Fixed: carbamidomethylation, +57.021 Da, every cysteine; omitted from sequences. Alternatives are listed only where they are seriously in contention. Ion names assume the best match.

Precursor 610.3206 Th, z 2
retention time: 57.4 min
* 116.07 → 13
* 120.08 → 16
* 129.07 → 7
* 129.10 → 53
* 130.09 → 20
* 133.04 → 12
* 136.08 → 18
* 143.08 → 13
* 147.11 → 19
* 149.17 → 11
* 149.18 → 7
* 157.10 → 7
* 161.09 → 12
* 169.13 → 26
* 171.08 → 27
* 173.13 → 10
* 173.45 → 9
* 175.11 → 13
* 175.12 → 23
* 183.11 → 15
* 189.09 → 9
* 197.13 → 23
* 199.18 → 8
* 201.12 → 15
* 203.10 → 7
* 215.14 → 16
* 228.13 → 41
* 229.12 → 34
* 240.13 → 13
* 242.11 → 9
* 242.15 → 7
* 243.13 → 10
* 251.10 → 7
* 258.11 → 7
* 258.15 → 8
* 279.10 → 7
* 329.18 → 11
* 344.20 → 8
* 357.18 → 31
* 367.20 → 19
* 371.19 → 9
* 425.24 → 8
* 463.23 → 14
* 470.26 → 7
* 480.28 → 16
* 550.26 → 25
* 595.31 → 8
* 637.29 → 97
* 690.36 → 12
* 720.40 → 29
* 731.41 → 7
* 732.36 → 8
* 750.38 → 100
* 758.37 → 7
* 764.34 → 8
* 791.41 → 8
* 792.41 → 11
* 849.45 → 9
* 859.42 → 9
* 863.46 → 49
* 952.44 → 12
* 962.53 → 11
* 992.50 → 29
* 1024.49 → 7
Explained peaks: y7 = 750.38; y6 = 637.29; y8 = 863.46; b3 = 228.13; b4 = 357.18; y9 = 992.50; y5 = 550.26; y1 = 175.12; y4 = 463.23; a4 = 329.18; y7-H2O = 732.36; b2 = 129.07; b5 = 470.26
Putative peptide: GAVEILSSSNSR
Reliability: firm
Modifications: none
Chemical formula: C49H86N16O20
Monoisotopic mass: 1218.6204 Da
Share of listed intensity explained: 39%
Cleavages seen: 8 of 11
Source protein: Rad50/SbcC-type AAA domain-containing protein (HMPREF0397_1221, D5RDD6)
Protein positions: 205-216
Precursor neutral mass: 1218.627 Da
Order taken from the database: G1-A2, S9-S11
Another precursor seems to contribute: STATTYDIGYK (2+), giving y1 = 147.11; b2 = 189.09; y3 = 367.20; y4 = 480.28; y5 = 595.31; y6 = 758.37; y7 = 859.42

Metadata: Source organism: Fusobacterium nucleatum subsp. nucleatum ATCC 23726. Recorded for this sample: strain: ATCC 23726; material: cells; genome: NZ_CP028109.1. The sample was digested using trypsin. Instrument: Orbitrap Fusion (fragmentation by HCD).